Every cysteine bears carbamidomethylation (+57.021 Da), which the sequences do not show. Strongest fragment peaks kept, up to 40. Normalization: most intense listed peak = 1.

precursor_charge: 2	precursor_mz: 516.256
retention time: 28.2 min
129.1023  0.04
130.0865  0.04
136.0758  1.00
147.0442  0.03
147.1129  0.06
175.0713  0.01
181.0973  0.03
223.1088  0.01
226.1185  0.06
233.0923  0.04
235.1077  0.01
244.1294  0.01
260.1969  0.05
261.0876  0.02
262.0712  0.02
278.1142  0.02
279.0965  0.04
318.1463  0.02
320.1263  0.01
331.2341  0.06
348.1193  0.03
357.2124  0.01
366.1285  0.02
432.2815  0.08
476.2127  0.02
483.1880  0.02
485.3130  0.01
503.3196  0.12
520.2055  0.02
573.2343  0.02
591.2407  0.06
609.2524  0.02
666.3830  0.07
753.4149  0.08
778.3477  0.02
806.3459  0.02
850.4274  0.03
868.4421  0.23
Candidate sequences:
* YN[+0.9840]SYATALK | firm
Modifications: deamidation on N2 | Formula: C47H70N10O16 | Share of listed intensity explained: 85% | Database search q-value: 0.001 | Protein match: Carbonic anhydrase 3 (CA3, Q3SZX4) | Position in protein: 127-135 | Organism: Bos taurus | Stretches of unproven order: none
Assigned peaks: 136.08: imm(Y), 868.44: y8, 503.32: y5, 753.41: y7, 432.28: y4, 666.38: y6, 331.23: y3, 147.11: y1, 226.12: int ATA-H2O, 260.20: y2, 130.09: y1-NH3, 279.10: b2, 129.10: y1-H2O, 348.12: b3-H2O, 850.43: y8-H2O, 366.13: b3, 262.07: b2-NH3, 261.09: b2-H2O, 244.13: int ATA, 357.21: int ATAL, 235.11: int YA, 485.31: y5-H2O

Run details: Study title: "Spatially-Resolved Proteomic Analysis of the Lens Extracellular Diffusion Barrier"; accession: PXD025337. The sample was sourced from Bos taurus. Conditions of this sample: material: lens cortex (laser capture microdissected). Protein cleavage by trypsin. The instrument in this experiment was Q Exactive Plus; ions were fragmented by HCD.